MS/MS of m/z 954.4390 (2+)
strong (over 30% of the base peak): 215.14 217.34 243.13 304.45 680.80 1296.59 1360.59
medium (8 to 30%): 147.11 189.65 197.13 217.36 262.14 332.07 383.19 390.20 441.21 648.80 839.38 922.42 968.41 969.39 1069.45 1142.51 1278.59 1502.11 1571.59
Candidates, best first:
  ELFSAPGHTEESM[+15.9949]TIDK 0.99
Mods: oxidation on M13
Formula: C81H126N20O31S
Calculated monoisotopic mass: 1906.8619 Da
Precursor error: +0.8 ppm
Cleavages seen: 8 of 16
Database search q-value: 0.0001
Residues whose order the peaks leave open: E1-L2, S4-A5, P6-H8, E11-I15
Peak identities:
y1	147.11
y2	262.14
y7	839.38
y8	968.41
y9	1069.45
y12	1360.59
y12++	680.80
b2	243.13
b3	390.20
y12-CH4SO	1296.59
y12-CH4SO++	648.80
b9-H2O	922.42
a2	215.14

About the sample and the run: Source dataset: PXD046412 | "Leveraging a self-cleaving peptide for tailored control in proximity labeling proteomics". The origin of the sample is Homo sapiens. Conditions of this sample: material: cells; extract: streptavidin pull-down of biotinylated proteins. The digesting enzyme was trypsin. Acquisition instrument: Q Exactive HF. Fragments with a clear isotope pattern were recalculated as singly charged ions.